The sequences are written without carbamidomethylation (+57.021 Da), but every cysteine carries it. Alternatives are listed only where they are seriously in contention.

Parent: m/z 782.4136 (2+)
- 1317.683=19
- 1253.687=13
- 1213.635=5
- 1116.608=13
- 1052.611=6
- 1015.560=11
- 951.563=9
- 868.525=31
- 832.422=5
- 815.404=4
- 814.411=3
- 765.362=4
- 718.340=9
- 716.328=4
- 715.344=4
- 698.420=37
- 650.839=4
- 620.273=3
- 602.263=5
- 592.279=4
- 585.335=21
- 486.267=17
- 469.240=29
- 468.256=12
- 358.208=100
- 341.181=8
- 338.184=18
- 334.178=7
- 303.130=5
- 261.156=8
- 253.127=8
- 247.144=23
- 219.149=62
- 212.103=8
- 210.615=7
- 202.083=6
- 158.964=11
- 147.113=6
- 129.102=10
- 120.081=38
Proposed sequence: FVSNTM[Oxidation]GIIVQPNK, 99%
PTMs: oxidation on M6
Monoisotopic mass: 1562.8127 Da
Error: -0.0 ppm
Share of listed intensity explained: 85%
Bonds covered: 11 of 13
Protein: 2-isopropylmalate synthase (leuA, A0A060HHN8)
Species: Nitrososphaera viennensis
Annotation:
- 1317.683=19 <y12>
- 1253.687=13 <y12-CH4SO>
- 1213.635=5 <y11-NH3>
- 1116.608=13 <y10>
- 1052.611=6 <y10-CH4SO>
- 1015.560=11 <y9>
- 951.563=9 <y9-CH4SO>
- 868.525=31 <y8>
- 832.422=5 <unknown>
- 815.404=4 <unknown>
- 814.411=3 <unknown>
- 765.362=4 <unknown>
- 718.340=9 <unknown>
- 716.328=4 <unknown>
- 715.344=4 <unknown>
- 698.420=37 <y6>
- 650.839=4 <unknown>
- 620.273=3 <unknown>
- 602.263=5 <unknown>
- 592.279=4 <unknown>
- 585.335=21 <y5>
- 486.267=17 <y4>
- 469.240=29 <y4-NH3>
- 468.256=12 <y4-H2O>
- 358.208=100 <y3>
- 341.181=8 <y3-NH3>
- 338.184=18 <unknown>
- 334.178=7 <b3>
- 303.130=5 <internal SNT>
- 261.156=8 <y2>
- 253.127=8 <unknown>
- 247.144=23 <b2>
- 219.149=62 <a2>
- 212.103=8 <internal PN>
- 210.615=7 <unknown>
- 202.083=6 <internal SN>
- 158.964=11 <unknown>
- 147.113=6 <y1>
- 129.102=10 <y1-H2O>
- 120.081=38 <imm F>

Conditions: The sample was obtained from Nitrososphaera viennensis EN76. Enzyme used for proteolysis: trypsin. Analysis was carried out on Q Exactive HF. Fragments with a clear isotope pattern were recalculated as singly charged ions.